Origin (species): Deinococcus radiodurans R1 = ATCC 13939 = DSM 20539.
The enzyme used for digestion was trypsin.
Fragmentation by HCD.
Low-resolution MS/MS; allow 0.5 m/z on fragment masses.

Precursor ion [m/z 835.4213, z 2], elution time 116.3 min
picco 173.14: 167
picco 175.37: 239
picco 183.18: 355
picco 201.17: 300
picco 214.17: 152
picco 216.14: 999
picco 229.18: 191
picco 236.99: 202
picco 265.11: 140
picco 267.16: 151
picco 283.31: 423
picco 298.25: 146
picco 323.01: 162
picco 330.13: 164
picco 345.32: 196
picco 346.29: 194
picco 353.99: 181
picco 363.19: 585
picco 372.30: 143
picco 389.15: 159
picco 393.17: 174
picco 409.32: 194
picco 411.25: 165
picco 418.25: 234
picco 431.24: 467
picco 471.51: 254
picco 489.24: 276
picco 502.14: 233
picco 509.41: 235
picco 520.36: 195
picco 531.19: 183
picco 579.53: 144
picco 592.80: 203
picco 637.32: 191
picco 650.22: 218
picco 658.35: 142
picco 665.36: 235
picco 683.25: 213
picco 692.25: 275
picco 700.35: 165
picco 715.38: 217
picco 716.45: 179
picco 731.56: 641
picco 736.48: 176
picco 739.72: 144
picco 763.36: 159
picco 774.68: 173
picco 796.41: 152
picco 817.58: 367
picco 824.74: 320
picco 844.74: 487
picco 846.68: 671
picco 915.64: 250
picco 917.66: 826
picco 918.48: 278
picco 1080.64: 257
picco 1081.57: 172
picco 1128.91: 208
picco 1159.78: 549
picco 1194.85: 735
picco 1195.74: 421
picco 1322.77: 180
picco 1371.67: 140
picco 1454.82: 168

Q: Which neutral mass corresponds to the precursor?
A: 1668.828 Da, calculated as (m/z − 1.00728) × 2.

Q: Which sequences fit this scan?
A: TNFINYAMNVIVDR
Chance of being right: 99%

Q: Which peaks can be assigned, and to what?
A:
175.37  y1
389.15  y3
715.38  y6
846.68  y7
917.66  y8
1080.64  y9
1194.85  y10
1454.82  y12
216.14  b2
363.19  b3
824.74  b7
372.30  y3-NH3
345.32  b3-H2O
736.48  b6-NH3
918.48  y8 isotope
1081.57  y9 isotope
1195.74  y10 isotope

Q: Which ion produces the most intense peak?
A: m/z 216.14 = b2; the first 2 residues (TN), charge 1+.

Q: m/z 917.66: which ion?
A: The ion at m/z 917.66 is y8, corresponding to the last 8 residues (AMNVIVDR), charge 1+.